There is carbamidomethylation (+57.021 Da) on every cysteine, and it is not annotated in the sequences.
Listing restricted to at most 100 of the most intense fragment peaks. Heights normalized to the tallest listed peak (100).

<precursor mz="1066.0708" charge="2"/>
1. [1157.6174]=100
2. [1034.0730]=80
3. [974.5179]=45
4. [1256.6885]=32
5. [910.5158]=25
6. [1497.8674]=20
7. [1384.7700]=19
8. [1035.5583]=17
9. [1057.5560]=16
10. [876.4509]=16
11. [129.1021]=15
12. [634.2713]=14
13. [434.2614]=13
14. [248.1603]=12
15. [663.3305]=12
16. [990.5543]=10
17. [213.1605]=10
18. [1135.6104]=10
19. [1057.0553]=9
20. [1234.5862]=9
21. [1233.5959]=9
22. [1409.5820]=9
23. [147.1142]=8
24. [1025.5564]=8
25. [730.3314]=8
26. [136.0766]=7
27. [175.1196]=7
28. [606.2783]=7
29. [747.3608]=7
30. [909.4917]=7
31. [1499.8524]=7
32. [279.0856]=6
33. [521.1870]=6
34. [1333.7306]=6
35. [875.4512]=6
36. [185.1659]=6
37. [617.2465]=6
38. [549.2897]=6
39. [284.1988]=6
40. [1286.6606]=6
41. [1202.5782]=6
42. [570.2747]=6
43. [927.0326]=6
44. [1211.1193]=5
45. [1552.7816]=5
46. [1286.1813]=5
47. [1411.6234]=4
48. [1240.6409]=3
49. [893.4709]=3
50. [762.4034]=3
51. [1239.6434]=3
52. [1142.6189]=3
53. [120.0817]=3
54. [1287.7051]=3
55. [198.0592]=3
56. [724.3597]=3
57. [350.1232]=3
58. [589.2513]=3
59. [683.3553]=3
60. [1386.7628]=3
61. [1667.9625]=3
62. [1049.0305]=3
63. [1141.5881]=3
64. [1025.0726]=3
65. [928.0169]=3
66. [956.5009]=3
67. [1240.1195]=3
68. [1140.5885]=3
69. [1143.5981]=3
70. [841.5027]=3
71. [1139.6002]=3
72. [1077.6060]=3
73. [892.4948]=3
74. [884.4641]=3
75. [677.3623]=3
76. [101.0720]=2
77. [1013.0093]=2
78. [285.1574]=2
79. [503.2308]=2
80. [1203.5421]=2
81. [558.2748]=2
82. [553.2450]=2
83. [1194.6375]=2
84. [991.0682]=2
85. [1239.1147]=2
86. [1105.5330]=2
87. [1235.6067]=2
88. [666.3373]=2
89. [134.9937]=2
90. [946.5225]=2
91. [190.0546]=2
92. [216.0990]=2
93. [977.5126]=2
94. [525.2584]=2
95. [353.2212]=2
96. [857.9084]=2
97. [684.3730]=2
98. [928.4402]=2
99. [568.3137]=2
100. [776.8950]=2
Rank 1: M[Oxidation]MANGILKVPAINVNDSVTK (prob. 70%); alternatively MM[Oxidation]ANGILKVPAINVNDSVTK (prob. 30%)
The doubt is over which residue is modified.
Protein match: Adenosylhomocysteinase (AHCY, P23526); Residues: 167-186
Peak annotations (first sequence):
129.10	y1-H2O
147.11	y1
248.16	y2
279.09	b2
284.20	int. GIL
285.16	int. NGI
350.12	b3
434.26	y4
521.19	b5
549.29	y5
570.27	b6-CH4SO
606.28	a6
617.25	b6-NH3
634.27	b6
663.33	y6
683.36	b7-CH4SO
684.37	y13-NH3^2+
730.33	b7-NH3
747.36	b7
762.40	y7
875.45	b8
876.45	y8
910.52	b9-CH4SO
927.03	y18^2+
946.52	a9
956.50	b9-H2O
974.52	b9
1034.07	parent-CH4SO^2+
1057.06	parent-H2O^2+
1057.56	parent-NH3^2+
1139.60	y11-H2O
1140.59	y11-NH3
1141.59	y11-NH3 M+1
1142.62	b11
1157.62	y11
1239.64	y12-NH3
1240.64	y12-NH3 M+1
1256.69	y12
1384.77	y13
1497.87	y14
1667.96	y16

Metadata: The sample was taken from Homo sapiens. Recorded for this sample: strain: HCC1937; material: cells; extract: HLA class I bound peptides (immunoprecipitation); method: Q Exactive. Acquired with HCD fragmentation.